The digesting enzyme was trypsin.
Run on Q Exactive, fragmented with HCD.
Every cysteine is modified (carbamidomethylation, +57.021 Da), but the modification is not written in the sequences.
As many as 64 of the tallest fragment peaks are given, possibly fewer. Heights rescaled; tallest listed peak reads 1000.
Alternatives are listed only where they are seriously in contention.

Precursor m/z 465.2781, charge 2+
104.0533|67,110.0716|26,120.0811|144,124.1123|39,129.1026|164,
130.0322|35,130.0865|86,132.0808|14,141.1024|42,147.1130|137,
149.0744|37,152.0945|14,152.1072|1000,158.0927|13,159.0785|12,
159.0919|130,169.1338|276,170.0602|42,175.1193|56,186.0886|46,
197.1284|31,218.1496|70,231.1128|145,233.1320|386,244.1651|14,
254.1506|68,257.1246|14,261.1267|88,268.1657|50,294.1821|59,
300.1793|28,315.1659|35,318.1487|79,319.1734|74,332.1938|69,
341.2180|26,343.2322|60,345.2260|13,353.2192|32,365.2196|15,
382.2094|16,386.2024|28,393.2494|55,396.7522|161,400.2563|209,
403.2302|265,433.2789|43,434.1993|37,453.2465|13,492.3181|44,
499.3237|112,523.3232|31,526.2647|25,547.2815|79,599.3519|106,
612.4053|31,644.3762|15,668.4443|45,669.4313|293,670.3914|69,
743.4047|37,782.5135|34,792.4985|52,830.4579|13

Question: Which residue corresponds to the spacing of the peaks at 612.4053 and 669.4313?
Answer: The gap equals 57.0260 and corresponds to glycine (G), which has a residue mass of 57.0215.

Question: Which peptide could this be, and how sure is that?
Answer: M[Oxidation]IGLVGK[Crotonyl]K
Match probability: 0.99

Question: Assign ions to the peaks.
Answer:
233.1320,a2
669.4313,y6
400.2563,y3
129.1026,y1-H2O
147.1130,y1
499.3237,y4
261.1267,b2
130.0865,y1-NH3
318.1487,b3
254.1506,b3-CH4SO
104.0533,immonium M
343.2322,y2
433.2789,precursor-CH4SO(2+)
782.5135,y7
353.2192,internal-VGK[Crotonyl]
197.1284,b2-CH4SO
612.4053,y5
523.3232,b6-CH4SO

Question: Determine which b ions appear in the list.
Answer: b2 and b3.

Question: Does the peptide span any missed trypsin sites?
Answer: Zero.